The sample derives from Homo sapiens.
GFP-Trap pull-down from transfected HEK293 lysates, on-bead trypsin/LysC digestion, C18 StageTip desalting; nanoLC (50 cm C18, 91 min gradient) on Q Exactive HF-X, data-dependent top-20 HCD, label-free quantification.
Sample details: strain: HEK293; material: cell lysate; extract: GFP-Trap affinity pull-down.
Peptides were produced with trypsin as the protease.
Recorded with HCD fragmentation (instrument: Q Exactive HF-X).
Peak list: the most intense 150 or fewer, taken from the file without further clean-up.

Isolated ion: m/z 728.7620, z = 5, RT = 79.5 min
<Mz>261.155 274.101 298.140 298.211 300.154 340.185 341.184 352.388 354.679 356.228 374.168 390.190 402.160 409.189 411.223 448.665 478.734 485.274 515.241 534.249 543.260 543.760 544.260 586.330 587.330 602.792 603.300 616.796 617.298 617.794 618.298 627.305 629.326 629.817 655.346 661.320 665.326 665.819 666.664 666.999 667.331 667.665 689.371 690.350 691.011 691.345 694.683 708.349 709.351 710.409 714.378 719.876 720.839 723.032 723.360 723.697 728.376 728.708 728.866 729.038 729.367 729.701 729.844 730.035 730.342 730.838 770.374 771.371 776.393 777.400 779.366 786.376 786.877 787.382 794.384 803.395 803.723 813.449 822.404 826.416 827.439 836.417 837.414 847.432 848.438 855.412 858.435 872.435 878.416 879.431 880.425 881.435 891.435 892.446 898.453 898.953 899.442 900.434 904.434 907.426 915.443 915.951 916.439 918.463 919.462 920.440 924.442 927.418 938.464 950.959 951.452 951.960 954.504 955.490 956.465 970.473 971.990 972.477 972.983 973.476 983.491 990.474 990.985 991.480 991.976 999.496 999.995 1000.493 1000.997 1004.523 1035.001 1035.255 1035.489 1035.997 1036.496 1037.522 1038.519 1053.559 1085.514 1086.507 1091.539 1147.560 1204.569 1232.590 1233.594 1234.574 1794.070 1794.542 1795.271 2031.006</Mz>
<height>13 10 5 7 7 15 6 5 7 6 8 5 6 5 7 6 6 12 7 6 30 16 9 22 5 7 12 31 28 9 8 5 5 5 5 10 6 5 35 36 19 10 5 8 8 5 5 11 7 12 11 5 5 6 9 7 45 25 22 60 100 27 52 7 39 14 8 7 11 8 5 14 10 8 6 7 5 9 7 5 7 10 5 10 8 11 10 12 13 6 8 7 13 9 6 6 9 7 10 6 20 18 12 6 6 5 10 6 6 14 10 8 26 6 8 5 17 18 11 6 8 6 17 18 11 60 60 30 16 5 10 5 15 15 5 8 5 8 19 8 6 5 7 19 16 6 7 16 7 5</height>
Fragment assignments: {"261.16": "y2", "390.19": "y3", "836.42": "y6", "950.96": "y15++", "999.50": "y16++", "666.66": "y16+++", "690.35": "y17+++", "1091.54": "y18++", "803.40": "y20+++", "409.19": "b3", "298.14": "b4++", "708.35": "b5", "354.68": "b5++", "855.41": "b6", "956.47": "b7", "478.73": "b7++", "1085.51": "b8", "543.26": "b8++", "1232.59": "b9", "616.80": "b9++", "665.33": "b10++", "786.38": "b12++", "1035.00": "b17++", "485.27": "y4-H2O", "898.45": "y14-H2O++", "990.47": "y16-H2O++", "990.99": "y16-NH3++", "1147.56": "y19-NH3++", "938.46": "b7-H2O", "534.25": "b8-H2O++", "720.84": "b11-H2O++", "340.19": "int. PEL", "374.17": "int. EFP", "411.22": "int. PELA", "543.76": "b8++ isotope", "544.26": "b8++ 2nd isotope", "617.30": "b9++ isotope", "617.79": "b9++ 2nd isotope", "618.30": "b9++ 3rd isotope", "667.00": "y16+++ isotope", "667.33": "y16+++ 2nd isotope", "667.67": "y16+++ 3rd isotope", "709.35": "b5 isotope", "786.88": "b12++ isotope", "787.38": "b12++ 2nd isotope", "803.72": "y20+++ isotope", "837.41": "y6 isotope", "898.95": "y14-H2O++ isotope", "991.48": "y16-NH3++ isotope", "991.98": "y16-NH3++ 2nd isotope", "1000.00": "y16++ isotope", "1000.49": "y16++ 2nd isotope", "1001.00": "y16++ 3rd isotope", "1233.59": "b9 isotope"}
What it could be: {"DRHWLFTEFPELAPSQNQNHLKDWFLENK": "99%"}
Mods: none
Elemental formula: C168H239N45O47
Calculated monoisotopic mass: 3638.7695 Da
Error: +1.1 ppm
Intensity explained: 40%
Bonds covered: 16 of 28
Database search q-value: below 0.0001
Neutral mass: 3638.774 Da
Order taken from the database: D1-H3, S15-N17, Q18-D23, W24-L26, N28-K29